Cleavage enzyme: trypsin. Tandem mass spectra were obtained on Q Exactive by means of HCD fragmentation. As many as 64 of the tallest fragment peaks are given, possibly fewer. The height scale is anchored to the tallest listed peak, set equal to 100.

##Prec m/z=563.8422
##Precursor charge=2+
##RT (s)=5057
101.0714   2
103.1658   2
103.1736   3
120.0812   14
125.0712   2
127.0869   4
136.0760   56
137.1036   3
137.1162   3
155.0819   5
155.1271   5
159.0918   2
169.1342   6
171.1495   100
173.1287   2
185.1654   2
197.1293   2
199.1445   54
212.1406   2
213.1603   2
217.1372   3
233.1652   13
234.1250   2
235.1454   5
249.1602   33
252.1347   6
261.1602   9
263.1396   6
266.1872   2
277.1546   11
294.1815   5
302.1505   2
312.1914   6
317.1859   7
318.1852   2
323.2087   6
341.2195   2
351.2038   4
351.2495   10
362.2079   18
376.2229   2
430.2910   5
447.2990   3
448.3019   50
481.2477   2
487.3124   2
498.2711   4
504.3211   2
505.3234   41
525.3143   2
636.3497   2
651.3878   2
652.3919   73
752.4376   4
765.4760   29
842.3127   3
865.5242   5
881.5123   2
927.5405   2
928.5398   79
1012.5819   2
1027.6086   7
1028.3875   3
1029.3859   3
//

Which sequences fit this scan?
VVYIFGPPVK[Label:13C(6)15N(2)] (secure, 99%)

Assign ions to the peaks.
| m/z | ion |
|---|---|
| 155.1271 | y1 |
| 351.2495 | y3 |
| 448.3019 | y4 |
| 505.3234 | y5 |
| 652.3919 | y6 |
| 765.4760 | y7 |
| 928.5398 | y8 |
| 1027.6086 | y9 |
| 199.1445 | b2 |
| 362.2079 | b3 |
| 137.1162 | y1-H2O |
| 430.2910 | y4-H2O |
| 318.1852 | y6-NH3++ |
| 171.1495 | a2 |
| 127.0869 | GP-CO internal |
| 155.0819 | GP internal |
| 169.1342 | PV-CO internal |
| 197.1293 | PV internal |
| 233.1652 | IF-CO internal |
| 235.1454 | VY-CO internal |
| 249.1602 | YI-CO internal |
| 252.1347 | GPP internal |
| 261.1602 | IF internal |
| 263.1396 | VY internal |
| 277.1546 | YI internal |
| 294.1815 | PPV internal |
| 302.1505 | FGP internal |
| 351.2038 | GPPV internal |
| 376.2229 | VYI internal |
| 481.2477 | YIFG internal |
| 120.0812 | imm F |
| 136.0760 | imm Y |

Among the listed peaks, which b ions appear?
b2 and b3.

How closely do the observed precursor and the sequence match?
Against the calculated m/z of 563.8412, the error is +1.8 ppm.

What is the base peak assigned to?
m/z 171.1495 corresponds to a2, i.e. the first 2 residues (VV), charge 1+, minus CO.

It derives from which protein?
GMP synthase [glutamine-hydrolyzing] (GMPS, P49915), residues 560 to 569.